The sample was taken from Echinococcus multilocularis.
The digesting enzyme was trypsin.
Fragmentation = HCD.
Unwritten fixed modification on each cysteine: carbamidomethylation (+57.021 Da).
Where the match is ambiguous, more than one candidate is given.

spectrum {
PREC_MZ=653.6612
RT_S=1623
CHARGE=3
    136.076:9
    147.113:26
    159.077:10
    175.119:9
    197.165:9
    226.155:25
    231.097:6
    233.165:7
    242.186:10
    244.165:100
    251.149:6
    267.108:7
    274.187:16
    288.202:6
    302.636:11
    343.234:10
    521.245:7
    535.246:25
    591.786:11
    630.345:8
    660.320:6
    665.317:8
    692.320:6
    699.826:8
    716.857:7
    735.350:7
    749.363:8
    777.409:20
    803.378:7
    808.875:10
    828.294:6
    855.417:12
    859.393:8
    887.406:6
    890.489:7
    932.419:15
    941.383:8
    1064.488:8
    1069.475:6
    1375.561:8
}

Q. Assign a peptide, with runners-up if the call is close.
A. KLTEESDEHLFSAEVPK
Confidence: confident
Lower-ranked matches: none close

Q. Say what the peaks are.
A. 147.11 (y1); 159.08 (int SA); 226.16 (y2-H2O); 231.10 (int TE); 242.19 (b2); 244.17 (y2); 251.15 (int HL); 267.11 (int EH); 343.23 (b3); 535.25 (b9(2+)); 591.79 (b10(2+)); 630.35 (y6); 665.32 (b11(2+)); 699.83 (b12-H2O(2+)); 735.35 (b13-H2O(2+)); 777.41 (y7); 803.38 (b7); 808.88 (b14(2+)); 859.39 (y15(2+)); 890.49 (y8); 932.42 (b8); 1069.48 (b9)

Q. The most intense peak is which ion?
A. m/z 244.165 represents y2, namely the last 2 residues (PK), charge 1+.

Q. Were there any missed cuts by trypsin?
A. The missed-cleavage count is 1, with no cut after K1.

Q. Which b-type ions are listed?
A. b2, b3, b7, b8, b9, b10, b11 and b14.